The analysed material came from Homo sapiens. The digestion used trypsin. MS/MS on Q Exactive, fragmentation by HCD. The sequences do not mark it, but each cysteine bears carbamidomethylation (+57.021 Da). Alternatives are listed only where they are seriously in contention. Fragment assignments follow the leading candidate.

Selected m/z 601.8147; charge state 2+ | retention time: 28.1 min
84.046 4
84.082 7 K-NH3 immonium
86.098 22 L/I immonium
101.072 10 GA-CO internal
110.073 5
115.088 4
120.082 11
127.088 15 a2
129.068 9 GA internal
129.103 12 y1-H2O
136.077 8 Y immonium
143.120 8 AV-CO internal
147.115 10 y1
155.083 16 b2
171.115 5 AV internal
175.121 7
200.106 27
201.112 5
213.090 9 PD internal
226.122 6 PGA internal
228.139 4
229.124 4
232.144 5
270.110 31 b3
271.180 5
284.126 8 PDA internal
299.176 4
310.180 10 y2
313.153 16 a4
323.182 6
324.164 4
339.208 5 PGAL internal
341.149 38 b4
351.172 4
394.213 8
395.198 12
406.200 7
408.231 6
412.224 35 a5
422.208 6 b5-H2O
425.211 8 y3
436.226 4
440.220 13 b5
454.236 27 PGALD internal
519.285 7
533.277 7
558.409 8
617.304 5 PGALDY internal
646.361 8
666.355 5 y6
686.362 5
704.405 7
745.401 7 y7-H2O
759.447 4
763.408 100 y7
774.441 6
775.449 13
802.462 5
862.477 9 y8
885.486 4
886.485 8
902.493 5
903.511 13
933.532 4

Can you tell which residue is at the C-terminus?
The residue is lysine (K).

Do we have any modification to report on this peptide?
The answer is no.

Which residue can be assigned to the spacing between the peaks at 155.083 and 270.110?
Between the peaks lies a gap of 115.027, matching aspartate (D), for which the residue mass is 115.027.

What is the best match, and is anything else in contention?
GPDAVPGALDYK - 0.99

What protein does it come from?
Alpha-actinin-4 (ACTN4, O43707), residues 888 to 899.

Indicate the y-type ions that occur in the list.
y1, y2, y3, y6, y7 and y8.

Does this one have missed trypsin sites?
The peptide contains none.